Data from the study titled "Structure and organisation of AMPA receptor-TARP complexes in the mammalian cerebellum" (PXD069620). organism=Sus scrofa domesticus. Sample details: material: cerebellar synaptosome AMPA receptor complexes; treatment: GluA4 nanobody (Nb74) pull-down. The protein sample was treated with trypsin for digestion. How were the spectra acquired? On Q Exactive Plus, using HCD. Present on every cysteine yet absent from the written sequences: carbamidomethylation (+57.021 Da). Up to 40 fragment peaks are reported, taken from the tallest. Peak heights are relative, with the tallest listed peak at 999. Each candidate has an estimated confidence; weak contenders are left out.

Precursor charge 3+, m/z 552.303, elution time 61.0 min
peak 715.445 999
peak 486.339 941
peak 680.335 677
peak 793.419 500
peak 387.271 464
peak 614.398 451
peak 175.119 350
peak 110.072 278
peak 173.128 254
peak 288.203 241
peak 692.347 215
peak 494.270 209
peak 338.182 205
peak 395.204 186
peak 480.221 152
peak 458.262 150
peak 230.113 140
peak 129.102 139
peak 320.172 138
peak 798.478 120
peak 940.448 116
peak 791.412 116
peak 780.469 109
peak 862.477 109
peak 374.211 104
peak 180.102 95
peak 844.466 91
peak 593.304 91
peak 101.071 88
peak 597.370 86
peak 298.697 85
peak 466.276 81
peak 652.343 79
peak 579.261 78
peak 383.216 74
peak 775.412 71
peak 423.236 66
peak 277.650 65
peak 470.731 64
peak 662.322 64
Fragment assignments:
mz,ion
101.071,Q immonium
110.072,H immonium
173.128,a2
175.119,y1
230.113,internal-TQ
288.203,y2
320.172,b3-H2O
338.182,b3
387.271,y3
395.204,b4
466.276,a5
470.731,b9 2+
486.339,y4
494.270,b5
597.370,y5-NH3
614.398,y5
652.343,a7
662.322,b7-H2O
680.335,b7
715.445,y6
775.412,b8-H2O
793.419,b8
798.478,y7-CH4SO
844.466,y7-H2O
862.477,y7
940.448,b9
Candidates:
- SIHGVGELM(ox)TQVVLR [99%]
Chemical formula: C71H123N21O22S; Cleavages seen: 11 of 14; Neutral mass: 1653.887 Da